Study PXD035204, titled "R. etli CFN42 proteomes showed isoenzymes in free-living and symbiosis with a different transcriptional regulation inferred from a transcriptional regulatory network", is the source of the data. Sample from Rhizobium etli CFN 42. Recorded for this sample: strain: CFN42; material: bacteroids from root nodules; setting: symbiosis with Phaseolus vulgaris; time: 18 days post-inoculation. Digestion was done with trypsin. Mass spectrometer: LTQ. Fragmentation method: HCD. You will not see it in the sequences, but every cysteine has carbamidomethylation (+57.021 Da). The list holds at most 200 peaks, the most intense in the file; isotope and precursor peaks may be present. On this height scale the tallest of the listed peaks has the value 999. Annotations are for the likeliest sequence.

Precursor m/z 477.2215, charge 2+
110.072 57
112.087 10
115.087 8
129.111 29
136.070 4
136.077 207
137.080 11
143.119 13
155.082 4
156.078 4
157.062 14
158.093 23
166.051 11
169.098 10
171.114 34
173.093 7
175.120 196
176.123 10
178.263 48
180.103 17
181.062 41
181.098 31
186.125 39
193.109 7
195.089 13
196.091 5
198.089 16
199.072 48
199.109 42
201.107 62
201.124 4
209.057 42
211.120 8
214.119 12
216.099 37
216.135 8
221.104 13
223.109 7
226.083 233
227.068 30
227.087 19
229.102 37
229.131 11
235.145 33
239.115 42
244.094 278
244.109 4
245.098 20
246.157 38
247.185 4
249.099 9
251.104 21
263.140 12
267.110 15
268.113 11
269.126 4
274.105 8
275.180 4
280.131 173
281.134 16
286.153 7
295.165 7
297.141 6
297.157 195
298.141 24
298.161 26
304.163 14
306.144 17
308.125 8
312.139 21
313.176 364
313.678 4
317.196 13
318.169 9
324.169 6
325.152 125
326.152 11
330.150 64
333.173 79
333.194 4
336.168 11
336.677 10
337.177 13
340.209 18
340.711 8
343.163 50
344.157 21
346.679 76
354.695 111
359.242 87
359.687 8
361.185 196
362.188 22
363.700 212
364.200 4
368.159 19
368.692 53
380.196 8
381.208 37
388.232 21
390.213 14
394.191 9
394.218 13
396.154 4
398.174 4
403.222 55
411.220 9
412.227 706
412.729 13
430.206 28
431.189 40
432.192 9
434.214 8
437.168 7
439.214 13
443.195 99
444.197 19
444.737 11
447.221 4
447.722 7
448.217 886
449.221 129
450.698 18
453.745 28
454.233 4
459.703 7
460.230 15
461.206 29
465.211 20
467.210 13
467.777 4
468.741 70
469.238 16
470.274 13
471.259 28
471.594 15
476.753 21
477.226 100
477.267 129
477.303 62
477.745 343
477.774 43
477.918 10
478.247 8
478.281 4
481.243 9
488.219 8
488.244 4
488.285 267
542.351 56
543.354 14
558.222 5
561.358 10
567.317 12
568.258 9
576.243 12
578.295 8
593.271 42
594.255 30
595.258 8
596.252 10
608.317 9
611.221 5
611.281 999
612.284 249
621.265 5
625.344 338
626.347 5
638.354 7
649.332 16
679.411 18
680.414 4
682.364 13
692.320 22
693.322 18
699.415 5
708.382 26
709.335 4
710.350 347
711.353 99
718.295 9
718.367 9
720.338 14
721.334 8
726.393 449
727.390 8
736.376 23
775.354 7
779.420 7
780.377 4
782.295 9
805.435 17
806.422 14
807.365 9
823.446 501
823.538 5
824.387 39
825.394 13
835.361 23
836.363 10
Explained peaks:
175.120,y1
304.163,y2
361.185,y3
448.217,y4
611.281,y5
306.144,y5++
710.350,y6
824.387,y7
244.094,b2
343.163,b3
158.093,y1-NH3
286.153,y2-H2O
344.157,y3-NH3
430.206,y4-H2O
431.189,y4-NH3
593.271,y5-H2O
594.255,y5-NH3
297.141,y5-H2O++
807.365,y7-NH3
226.083,b2-H2O
227.068,b2-NH3
325.152,b3-H2O
488.219,b4-H2O
216.099,a2
186.125,int. NV-CO
214.119,int. NV
223.109,int. YS-CO
235.145,int. VY-CO
251.104,int. YS
263.140,int. VY
274.105,int. SGE
308.125,int. YSG
437.168,int. YSGE
112.087,Imm-R-NH3
136.077,Imm-Y
137.080,Imm-Y isotope
176.123,y1 isotope
227.087,b2-H2O isotope
245.098,b2 isotope
362.188,y3 isotope
432.192,y4-NH3 isotope
449.221,y4 isotope
595.258,y5-NH3 isotope
612.284,y5 isotope
711.353,y6 isotope
825.394,y7 isotope
Rank 1: ENVYSGER 0.99
PTMs: none
Monoisotopic mass: 952.4250 Da
Mass error: +3.6 ppm
Intensity explained: 41%
Bonds covered: 7 of 7
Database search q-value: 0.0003
Protein: dTDP-glucose 4,6-dehydratase (rffB, Q2KA19)
Precursor neutral mass: 952.428 Da
Stretches of unproven order: none
Looks chimeric with: MPTHEIAR/2 at m/z 477.75, with b2 229.102, y2 246.157, b3 330.150, y3 359.242, b4 467.210, y4 488.285, b5 596.252, y5 625.344, b6 709.335, y6 726.393, b7 780.377, y7 823.446